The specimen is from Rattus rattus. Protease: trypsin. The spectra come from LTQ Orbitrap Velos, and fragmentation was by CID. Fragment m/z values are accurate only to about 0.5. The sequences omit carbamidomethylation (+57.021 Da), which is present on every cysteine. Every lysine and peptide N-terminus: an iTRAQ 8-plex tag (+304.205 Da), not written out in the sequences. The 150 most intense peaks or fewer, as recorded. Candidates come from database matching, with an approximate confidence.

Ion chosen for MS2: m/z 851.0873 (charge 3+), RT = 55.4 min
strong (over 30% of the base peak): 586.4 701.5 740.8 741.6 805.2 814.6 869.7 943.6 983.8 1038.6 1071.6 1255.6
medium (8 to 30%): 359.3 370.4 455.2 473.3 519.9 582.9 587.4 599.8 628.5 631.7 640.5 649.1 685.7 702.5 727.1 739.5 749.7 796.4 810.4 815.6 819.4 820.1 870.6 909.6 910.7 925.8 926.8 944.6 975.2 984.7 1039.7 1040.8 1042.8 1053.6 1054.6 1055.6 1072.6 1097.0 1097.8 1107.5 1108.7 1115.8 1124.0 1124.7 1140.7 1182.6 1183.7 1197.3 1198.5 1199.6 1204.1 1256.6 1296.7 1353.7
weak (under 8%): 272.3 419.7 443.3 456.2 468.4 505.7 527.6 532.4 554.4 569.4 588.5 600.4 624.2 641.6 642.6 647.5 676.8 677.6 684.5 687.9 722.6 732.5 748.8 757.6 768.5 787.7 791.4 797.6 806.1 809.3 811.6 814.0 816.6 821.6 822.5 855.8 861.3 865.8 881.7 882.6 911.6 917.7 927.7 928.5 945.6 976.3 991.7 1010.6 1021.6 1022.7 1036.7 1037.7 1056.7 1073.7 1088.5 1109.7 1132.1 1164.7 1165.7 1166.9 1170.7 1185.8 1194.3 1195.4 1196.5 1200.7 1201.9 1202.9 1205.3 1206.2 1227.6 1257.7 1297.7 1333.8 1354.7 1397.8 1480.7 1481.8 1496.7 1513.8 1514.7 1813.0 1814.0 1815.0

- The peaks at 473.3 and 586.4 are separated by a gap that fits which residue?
  The step is 113.1; leucine or isoleucine (L/I) has residue mass 113.1 and matches it.

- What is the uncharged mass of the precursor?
  The neutral mass is 2550.240 Da, from (m/z − 1.00728) × 3.

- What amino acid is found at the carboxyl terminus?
  Arginine (R)

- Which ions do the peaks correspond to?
  272.3 (y2), 359.3 (y3), 370.4 (b3 2+), 455.2 (y4-H2O or b5 2+), 468.4 (b1), 473.3 (y4), 519.9 (b6 2+), 569.4 (y5-NH3), 586.4 (y5), 587.4 (y5 isotope), 628.5 (b8 2+), 649.1 (y11 2+), 684.5 (y6-NH3), 701.5 (y6), 702.5 (y6 isotope), 739.5 (b3), 740.8 (b10 2+), 757.6 (y13 2+), 805.2 (b11 2+), 814.6 (y7), 815.6 (y7 isotope), 821.6 (b4-NH3), 822.5 (b4-NH3 isotope), 869.7 (b12 2+), 909.6 (b5), 910.7 (b5 isotope), 943.6 (y8), 944.6 (y8 isotope), 983.8 (b14 2+), 1021.6 (b6-NH3), 1038.6 (b6), 1039.7 (b6 isotope), 1042.8 (y18 2+), 1053.6 (y9-H2O), 1054.6 (y9-NH3), 1055.6 (y9-NH3 isotope), 1071.6 (y9), 1072.6 (y9 isotope), 1097.0 (b16 2+), 1140.7 (b17 2+), 1198.5 (b7), 1255.6 (b8), 1256.6 (b8 isotope), 1296.7 (y11), 1297.7 (y11 isotope), 1353.7 (y12), 1354.7 (y12 isotope), 1480.7 (b10), 1481.8 (b10 isotope), 1513.8 (y13), 1514.7 (y13 isotope), 1813.0 (y16), 1814.0 (y16 isotope)

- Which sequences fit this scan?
  YRDVAECGPQQELDLNSPR, probability 99%